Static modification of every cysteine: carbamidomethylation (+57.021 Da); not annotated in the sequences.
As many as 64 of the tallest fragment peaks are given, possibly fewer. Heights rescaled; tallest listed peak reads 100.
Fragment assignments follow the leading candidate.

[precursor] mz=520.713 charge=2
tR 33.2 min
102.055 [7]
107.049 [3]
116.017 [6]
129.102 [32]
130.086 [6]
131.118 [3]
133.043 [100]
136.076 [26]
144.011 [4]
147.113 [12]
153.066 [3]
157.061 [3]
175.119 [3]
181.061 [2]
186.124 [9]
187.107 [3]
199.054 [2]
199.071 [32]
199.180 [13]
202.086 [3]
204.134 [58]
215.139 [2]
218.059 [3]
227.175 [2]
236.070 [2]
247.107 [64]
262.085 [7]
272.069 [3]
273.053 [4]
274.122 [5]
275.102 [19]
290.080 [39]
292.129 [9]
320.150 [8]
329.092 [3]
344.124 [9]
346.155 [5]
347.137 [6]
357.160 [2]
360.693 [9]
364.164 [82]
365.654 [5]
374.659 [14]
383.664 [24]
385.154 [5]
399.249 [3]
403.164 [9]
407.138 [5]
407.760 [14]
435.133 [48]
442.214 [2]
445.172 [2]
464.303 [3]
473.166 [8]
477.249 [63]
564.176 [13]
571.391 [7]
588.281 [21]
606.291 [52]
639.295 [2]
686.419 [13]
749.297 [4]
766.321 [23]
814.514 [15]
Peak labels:
immonium E: 102.055
y1-H2O: 129.102
y1-NH3: 130.086
immonium C(cam): 133.043
immonium Y: 136.076
y1: 147.113
y2-H2O: 186.124
y2-NH3: 187.107
y2: 204.134
CG internal: 218.059
a2: 247.107
CE-CO internal: 262.085
CE-H2O internal: 272.069
LC internal: 274.122
b2: 275.102
CE internal: 290.080
y3-H2O: 346.155
y3-NH3: 347.137
y3: 364.164
y6-H2O++: 374.659
y6++: 383.664
CEL-H2O internal: 385.154
CEL internal: 403.164
a3: 407.138
b3: 435.133
y4: 477.249
b4: 564.176
y5-H2O: 588.281
y5: 606.291
y6-NH3: 749.297
y6: 766.321
Leading candidate: (pyro)-QYCELCGK [99%]
Theoretical neutral mass: 1039.4103 Da; Backbone bonds with an ion: 6 of 7; Source protein: Egl nine homolog 1 (EGLN1, Q9GZT9); Organism: Homo sapiens; Measured neutral mass: 1039.411 Da; Residues the ladder does not order: Q1-Y2

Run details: The analysed material came from Homo sapiens. Conditions of this sample: strain: HEK293T; medium: DMEM with 10% fetal calf serum and 2 mM glutamine; method: Q Exactive, HCD, label-free. Digestion enzyme: trypsin. Fragmentation by HCD.